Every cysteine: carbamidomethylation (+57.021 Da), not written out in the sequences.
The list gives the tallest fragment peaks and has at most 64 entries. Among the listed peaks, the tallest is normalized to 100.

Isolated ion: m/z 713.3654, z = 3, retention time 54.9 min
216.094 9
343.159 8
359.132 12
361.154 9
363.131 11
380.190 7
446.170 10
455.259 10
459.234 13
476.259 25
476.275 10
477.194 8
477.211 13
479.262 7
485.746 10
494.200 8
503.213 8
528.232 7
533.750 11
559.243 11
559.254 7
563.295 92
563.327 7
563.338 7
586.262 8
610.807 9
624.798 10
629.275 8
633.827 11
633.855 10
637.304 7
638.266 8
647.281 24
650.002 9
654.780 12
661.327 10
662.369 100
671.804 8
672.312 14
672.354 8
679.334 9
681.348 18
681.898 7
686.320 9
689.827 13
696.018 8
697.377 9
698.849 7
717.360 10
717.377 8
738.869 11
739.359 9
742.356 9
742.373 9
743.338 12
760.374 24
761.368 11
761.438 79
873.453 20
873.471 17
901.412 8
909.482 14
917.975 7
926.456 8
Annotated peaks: 476.26 [y4] | 563.30 [y5 +S] | 662.37 [y6 +V] | 761.44 [y7 +V] | 917.98 [y16++] | 647.28 [b6] | 760.37 [b7 +I] | 873.45 [b8 +I] | 459.23 [y4-NH3] | 624.80 [y11-NH3++] | 681.35 [y12-NH3++] | 629.28 [b6-H2O] | 742.36 [b7-H2O] | 743.34 [b7-NH3] | 363.13 [int M[+15.9949]TN]
Peptide candidates:
- GVM[+15.9949]TNQIIFNNEVVSPGFR (fairly high)
Modified residues: oxidation on M3 | Elemental formula: C94H148N26O29S | Monoisotopic mass: 2137.0626 Da | Error: +5.5 ppm | Explained intensity: 50% | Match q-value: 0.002 | Protein match: Gastric mucin (MUC5AC, O97867) | Location: 355-373 | Taxon: Sus scrofa | Neutral mass: 2137.074 Da

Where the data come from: The study's record names Homo sapiens and Sus scrofa domesticus. Enzymatic digestion was performed using trypsin. These spectra were measured on Bruker Daltonics timsTOF series.